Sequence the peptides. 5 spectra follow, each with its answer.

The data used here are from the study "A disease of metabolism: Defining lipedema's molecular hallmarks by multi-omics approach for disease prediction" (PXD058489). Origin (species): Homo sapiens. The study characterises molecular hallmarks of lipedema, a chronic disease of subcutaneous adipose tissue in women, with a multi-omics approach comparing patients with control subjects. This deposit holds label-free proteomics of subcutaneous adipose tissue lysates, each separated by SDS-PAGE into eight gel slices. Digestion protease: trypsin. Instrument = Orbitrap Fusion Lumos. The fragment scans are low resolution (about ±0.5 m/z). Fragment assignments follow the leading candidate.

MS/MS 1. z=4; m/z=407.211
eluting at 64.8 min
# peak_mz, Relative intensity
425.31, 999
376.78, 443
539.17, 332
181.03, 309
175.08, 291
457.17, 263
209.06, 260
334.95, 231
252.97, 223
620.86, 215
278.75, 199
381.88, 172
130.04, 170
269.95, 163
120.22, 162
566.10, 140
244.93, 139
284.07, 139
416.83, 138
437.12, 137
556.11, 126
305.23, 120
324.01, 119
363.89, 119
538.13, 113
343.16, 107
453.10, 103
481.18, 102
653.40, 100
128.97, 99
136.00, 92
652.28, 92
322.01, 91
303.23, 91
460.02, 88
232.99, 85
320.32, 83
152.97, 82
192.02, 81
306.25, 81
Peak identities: y(1) +R = 175.08, y(4) +PQR = 556.11, y(4)^2 = 278.75, y(7)^2 +PM[Oxidation]L = 457.17, b(3) +LAH = 322.01, b(4) +D = 437.12, b(5) +E = 566.10, y(4)-NH3 = 539.17, y(4)-H2O or a(5) = 538.13
First choice: LAHDEFPM[Oxidation]LPQRR
How sure: 99%
Alternatives: none
Molecular formula: C71H112N22O20S
Monoisotopic mass: 1624.8144 Da
Backbone bonds with an ion: 6 of 12
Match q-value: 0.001

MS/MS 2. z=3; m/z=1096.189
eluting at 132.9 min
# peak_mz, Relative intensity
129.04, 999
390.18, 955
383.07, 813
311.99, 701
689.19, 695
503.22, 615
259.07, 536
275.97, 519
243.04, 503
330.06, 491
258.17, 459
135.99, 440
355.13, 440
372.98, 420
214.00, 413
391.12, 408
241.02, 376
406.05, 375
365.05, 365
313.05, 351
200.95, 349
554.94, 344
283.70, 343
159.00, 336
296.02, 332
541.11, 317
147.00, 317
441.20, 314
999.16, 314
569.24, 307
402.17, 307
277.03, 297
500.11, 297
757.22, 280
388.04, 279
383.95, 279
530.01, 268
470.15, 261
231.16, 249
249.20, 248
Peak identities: y(1) +K = 147.00, y(2) +E = 275.97, y(3) +N = 390.18, y(4) +I = 503.22, y(5) +W = 689.19, b(5) = 541.11, b(7) +ES = 757.22, b(9)^2 +LE = 500.11, y(1)-H2O = 129.04, immonium Y = 135.99, immonium W = 159.00
First choice: GLKLEESLEYLQFM[Oxidation]QNAEEEEAWINEK
How sure: 90%
Alternatives: none
Molecular formula: C145H220N34O51S
Monoisotopic mass: 3285.5387 Da
Backbone bonds with an ion: 8 of 26
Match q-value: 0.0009

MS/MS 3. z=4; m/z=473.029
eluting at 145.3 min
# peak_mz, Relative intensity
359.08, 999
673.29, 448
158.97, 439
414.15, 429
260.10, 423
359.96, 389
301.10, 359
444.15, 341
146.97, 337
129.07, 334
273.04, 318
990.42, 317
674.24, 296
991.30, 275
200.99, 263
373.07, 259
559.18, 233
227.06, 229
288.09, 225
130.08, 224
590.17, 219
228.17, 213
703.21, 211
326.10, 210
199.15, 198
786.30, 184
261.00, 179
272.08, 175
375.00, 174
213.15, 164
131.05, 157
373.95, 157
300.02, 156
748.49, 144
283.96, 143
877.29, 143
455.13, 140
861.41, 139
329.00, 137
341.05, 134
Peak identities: y(1) +K = 146.97, y(2) +L = 260.10, y(3) +I = 373.07, y(4) +W = 559.18, y(5) +N = 673.29, y(6) +L = 786.30, b(2)^2 +KK = 129.07, b(5) +FDA = 590.17, b(6) +I = 703.21, b(8) +SA = 861.41, b(9) +E = 990.42, b(12)^3 +LLN = 444.15, immonium W = 158.97
First choice: KKFDAISAELLNWILK
How sure: 99%
Alternatives: none
Molecular formula: C90H145N21O23
Monoisotopic mass: 1888.0822 Da
Backbone bonds with an ion: 11 of 15
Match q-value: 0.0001

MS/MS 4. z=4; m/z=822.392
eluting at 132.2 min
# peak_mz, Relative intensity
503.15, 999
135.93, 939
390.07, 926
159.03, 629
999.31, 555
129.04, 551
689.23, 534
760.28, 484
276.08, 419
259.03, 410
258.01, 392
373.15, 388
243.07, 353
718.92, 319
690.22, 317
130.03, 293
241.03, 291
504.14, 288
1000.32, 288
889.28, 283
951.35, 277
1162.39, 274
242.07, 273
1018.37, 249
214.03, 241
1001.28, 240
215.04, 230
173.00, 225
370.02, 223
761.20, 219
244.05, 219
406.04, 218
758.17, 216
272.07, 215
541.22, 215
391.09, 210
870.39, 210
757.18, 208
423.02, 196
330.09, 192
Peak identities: y(2) +EK = 276.08, y(3) +N = 390.07, y(4) +I = 503.15, y(5) +W = 689.23, y(6) +A = 760.28, y(7) +E = 889.28, y(8) +E = 1018.37, b(5) = 541.22, b(7) +ES = 757.18, b(8) +L = 870.39, b(9) +E = 999.31, b(10) +Y = 1162.39, y(1)-H2O = 129.04, y(2)-H2O = 258.01, y(2)-NH3 = 259.03, immonium Y = 135.93, immonium W = 159.03, y(3) isotope = 391.09, y(4) isotope = 504.14, y(6) isotope = 761.20
First choice: GLKLEESLEYLQFM[Oxidation]QNAEEEEAWINEK
How sure: 90%
Alternatives: none
Molecular formula: C145H220N34O51S
Monoisotopic mass: 3285.5387 Da
Backbone bonds with an ion: 12 of 26
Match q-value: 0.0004

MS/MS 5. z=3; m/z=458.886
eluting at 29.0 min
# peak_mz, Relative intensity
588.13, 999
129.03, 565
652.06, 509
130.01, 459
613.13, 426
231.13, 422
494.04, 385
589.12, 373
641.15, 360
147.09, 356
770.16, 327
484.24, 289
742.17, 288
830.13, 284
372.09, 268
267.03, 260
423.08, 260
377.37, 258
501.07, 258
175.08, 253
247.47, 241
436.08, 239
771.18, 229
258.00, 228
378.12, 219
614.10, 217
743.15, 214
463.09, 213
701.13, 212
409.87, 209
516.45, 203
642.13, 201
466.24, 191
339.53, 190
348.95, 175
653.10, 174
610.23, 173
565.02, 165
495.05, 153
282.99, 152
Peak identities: y(1) +R = 175.08, y(3) +M[Oxidation]N = 436.08, y(4) +E = 565.02, y(4)^2 = 282.99, y(5) +S = 652.06, y(8)^2 +HEI = 516.45, b(5) = 610.23, b(4)-H2O = 463.09, y(5) isotope = 653.10
First choice: NTKHEISEM[Oxidation]NR
How sure: 85%
Alternatives: none
Molecular formula: C54H91N19O21S
Monoisotopic mass: 1373.6358 Da
Backbone bonds with an ion: 6 of 10
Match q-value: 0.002